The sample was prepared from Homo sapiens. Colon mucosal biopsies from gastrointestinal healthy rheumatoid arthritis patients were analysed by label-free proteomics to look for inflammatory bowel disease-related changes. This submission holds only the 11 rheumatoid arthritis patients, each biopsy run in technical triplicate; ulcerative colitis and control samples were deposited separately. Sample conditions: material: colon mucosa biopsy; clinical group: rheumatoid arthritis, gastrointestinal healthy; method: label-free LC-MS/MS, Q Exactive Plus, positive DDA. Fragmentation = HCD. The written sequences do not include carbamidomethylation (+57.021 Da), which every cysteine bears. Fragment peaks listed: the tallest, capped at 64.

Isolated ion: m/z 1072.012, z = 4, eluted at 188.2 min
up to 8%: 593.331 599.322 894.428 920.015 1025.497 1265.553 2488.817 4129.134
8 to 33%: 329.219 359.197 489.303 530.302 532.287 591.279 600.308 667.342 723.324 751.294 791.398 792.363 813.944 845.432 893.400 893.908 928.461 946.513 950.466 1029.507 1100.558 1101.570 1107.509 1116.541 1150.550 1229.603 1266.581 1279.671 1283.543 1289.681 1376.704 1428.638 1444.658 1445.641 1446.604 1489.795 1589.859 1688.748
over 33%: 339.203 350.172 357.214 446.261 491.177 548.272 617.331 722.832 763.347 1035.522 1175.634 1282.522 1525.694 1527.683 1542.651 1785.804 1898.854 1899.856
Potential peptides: {"QKCEVN[+0.9840]GQNEHPVFAYLKDKLPYPYDDPFSLMTDPK": 0.55, "QKCEVNGQN[+0.9840]EHPVFAYLKDKLPYPYDDPFSLMTDPK": 0.10, "Q[+0.9840]KCEVNGQNEHPVFAYLKDKLPYPYDDPFSLMTDPK": 0.10, "QKCEVNGQ[+0.9840]NEHPVFAYLKDKLPYPYDDPFSLMTDPK": 0.05}
From protein: Glutathione peroxidase 2 (GPX2, P18283)
Marked peaks (best match):
y3: 359.197
y5: 591.279
y7: 791.398
y9: 1035.522
y10: 1150.550
y11: 1265.553
y12: 1428.638
y13: 1525.694
y13²⁺: 763.347
y14: 1688.748
y15: 1785.804
y15²⁺: 893.400
y16: 1898.854
b28³⁺: 1116.541
internal LKD: 357.214
internal PYDD: 491.177
internal PYPYDD: 751.294
y15²⁺ isotope: 893.908
y16 isotope: 1899.856